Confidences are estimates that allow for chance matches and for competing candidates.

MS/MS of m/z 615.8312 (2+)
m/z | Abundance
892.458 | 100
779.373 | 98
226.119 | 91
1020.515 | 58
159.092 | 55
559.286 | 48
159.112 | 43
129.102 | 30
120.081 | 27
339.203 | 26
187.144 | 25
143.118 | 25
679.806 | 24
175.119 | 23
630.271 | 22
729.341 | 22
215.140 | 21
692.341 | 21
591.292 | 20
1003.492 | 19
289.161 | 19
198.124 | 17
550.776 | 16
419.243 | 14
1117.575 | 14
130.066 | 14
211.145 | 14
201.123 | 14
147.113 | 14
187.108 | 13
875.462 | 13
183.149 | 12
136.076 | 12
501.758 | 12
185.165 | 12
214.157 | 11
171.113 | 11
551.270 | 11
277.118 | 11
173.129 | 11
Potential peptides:
* IPQISTGDMLR - 99%
Mods: none; Calculated mass: 1229.6438 Da; Cleavages seen: 8 of 10; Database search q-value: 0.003; Protein: Adenylate kinase (adk, P69442); Position in protein: 26-36; Organism: Escherichia coli; Neutral mass: 1229.648 Da
Annotated peaks:
- y8, 892.458
- y7, 779.373
- int(PQ), 226.119
- y9, 1020.515
- y10 2+, 559.286
- b3, 339.203
- y1, 175.119
- y6, 692.341
- y5, 591.292
- y9-NH3, 1003.492
- int(PQ-CO), 198.124
- y10-NH3 2+, 550.776
- y3, 419.243
- y10, 1117.575
- b2, 211.145
- int(IS), 201.123
- a2, 183.149
- y9-H2O 2+, 501.758
- int(IS-CO), 173.129

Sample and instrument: The study covers Escherichia coli and Saccharomyces cerevisiae. The proteins underwent trypsin digestion. Acquired on Orbitrap Exploris 480 with HCD.